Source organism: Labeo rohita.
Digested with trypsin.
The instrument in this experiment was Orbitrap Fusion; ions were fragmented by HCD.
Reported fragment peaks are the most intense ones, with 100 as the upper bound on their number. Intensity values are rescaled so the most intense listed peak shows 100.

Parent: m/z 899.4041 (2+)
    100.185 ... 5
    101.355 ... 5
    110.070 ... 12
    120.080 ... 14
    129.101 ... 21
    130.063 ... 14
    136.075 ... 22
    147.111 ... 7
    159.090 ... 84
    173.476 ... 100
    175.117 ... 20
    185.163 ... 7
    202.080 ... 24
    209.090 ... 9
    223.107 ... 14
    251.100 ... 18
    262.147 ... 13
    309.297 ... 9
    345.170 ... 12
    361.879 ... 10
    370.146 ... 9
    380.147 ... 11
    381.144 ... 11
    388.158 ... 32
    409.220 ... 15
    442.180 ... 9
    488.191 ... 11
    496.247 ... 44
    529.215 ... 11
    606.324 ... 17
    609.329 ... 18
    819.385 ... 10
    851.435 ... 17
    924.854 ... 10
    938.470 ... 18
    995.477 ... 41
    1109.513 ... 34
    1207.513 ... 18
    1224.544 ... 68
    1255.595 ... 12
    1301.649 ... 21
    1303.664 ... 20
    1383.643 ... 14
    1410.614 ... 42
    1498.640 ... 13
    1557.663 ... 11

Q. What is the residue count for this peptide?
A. A total of 15 residues.

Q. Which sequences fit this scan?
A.
1. SNWWDNGSNQISFSR, probability 99%

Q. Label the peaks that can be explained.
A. y1 (175.12), y2 (262.15), y3 (409.22), y4 (496.25), y5 (609.33), y7 (851.44), y8 (938.47), y9 (995.48), y10 (1109.51), y11 (1224.54), y12 (1410.61), b2 (202.08), b3 (388.16), y11-NH3 (1207.51), b3-H2O (370.15), internal-WWD (488.19), imm F (120.08), imm W (159.09)

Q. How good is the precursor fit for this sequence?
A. Using the theoretical m/z of 899.4006, one obtains an error of +3.9 ppm.

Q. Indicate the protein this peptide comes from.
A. Alpha-amylase (H4Q32_003947, A0ABQ8MX98), residues 438 to 452 (other genes whose proteins hold it: 3).

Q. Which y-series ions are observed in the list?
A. y1, y2, y3, y4, y5, y7, y8, y9, y10, y11 and y12.

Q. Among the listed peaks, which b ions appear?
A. b2 and b3.